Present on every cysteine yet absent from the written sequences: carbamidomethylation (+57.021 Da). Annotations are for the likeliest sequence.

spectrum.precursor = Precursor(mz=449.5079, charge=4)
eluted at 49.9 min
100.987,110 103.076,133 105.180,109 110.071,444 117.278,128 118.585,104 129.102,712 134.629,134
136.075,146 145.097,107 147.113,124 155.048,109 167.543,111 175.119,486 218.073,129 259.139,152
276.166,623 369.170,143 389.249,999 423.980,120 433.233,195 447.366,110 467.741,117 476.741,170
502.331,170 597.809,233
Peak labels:
ion	m/z
y1	175.119
y2	276.166
y3	389.249
y4	502.331
b8++	433.233
b9++	476.741
b11++	597.809
y2-NH3	259.139
b9-H2O++	467.741
a2	145.097
imm. H	110.071
Proposed sequence: TAKEQGIHSLEVLITR
Confidence: 90%
PTMs: none
Theoretical neutral mass: 1793.9999 Da
Matched intensity: 60%
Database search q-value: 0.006
Measured neutral mass: 1794.002 Da
Order taken from the database: T1-H8, L10-E11

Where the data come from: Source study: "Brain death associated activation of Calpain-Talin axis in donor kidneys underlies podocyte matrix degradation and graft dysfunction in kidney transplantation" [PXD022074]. Origin (species): Homo sapiens. Enzyme: trypsin. Analysis was carried out on Q Exactive HF.